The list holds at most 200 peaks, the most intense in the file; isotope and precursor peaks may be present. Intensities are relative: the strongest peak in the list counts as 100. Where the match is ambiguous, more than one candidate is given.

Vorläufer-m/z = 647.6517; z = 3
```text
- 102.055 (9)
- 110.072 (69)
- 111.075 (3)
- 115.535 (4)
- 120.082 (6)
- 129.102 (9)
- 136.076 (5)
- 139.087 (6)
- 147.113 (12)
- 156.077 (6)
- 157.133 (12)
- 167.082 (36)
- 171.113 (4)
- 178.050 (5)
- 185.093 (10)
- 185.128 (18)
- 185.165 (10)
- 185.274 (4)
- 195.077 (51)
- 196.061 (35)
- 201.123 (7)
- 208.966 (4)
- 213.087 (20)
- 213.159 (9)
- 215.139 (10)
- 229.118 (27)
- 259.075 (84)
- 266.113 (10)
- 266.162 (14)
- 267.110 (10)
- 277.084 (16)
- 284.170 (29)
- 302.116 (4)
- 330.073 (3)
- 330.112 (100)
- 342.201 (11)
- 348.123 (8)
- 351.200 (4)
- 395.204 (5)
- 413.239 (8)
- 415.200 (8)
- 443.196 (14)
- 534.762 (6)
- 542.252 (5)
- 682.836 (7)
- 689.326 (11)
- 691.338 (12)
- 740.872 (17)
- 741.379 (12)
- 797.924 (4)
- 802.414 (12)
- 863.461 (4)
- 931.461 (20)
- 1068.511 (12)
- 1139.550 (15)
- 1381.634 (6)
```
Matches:
1. EM[+15.9949]ALVEIAHELFEEHK, 99%
Chemical formula: C86H133N21O28S
Theoretical neutral mass: 1939.9350 Da
Mass error: -0.9 ppm
Cleavages seen: 12 of 15
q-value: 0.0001
Protein match: DNA-directed RNA polymerase subunit delta (rpoE, P12464)
Organism: Bacillus subtilis
Observed mass: 1939.933 Da
What each peak is: 330.112 b(3)-H2O, 259.075 b(2)-H2O, 110.072 immonium H, 284.170 y(2), 229.118 int(VE), 931.461 y(7), 213.087 b(2)-CH4SO, 185.128 int(AL), 740.872 y(12)++, 277.084 b(2), 1139.550 b(10), 443.196 b(4)-H2O, 266.162 y(2)-H2O, 147.113 y(1), 1068.511 y(8), 157.133 int(AL-CO), 691.338 y(11)++, 741.379 y(12)++ 13C, 802.414 b(7), 342.201 int(LVE), 689.326 b(6), 267.110 int(HE), 185.165 int(LV-CO), 102.055 a(1), 213.159 int(LV), 129.102 y(1)-H2O, 348.123 b(3), 413.239 int(ALVE), 201.123 int(VE-CO), 682.836 y(11)-NH3++, 534.762 y(8)++, 120.082 immonium F, 542.252 y(4), 395.204 y(3)-H2O, 111.075 immonium H 13C

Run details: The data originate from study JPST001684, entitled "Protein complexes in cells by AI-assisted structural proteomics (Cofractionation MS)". The sample was taken from Bacillus subtilis subsp. subtilis str. 168. Conditions of this sample: strain: 168. The proteins underwent trypsin digestion. Spectra were acquired on Q Exactive.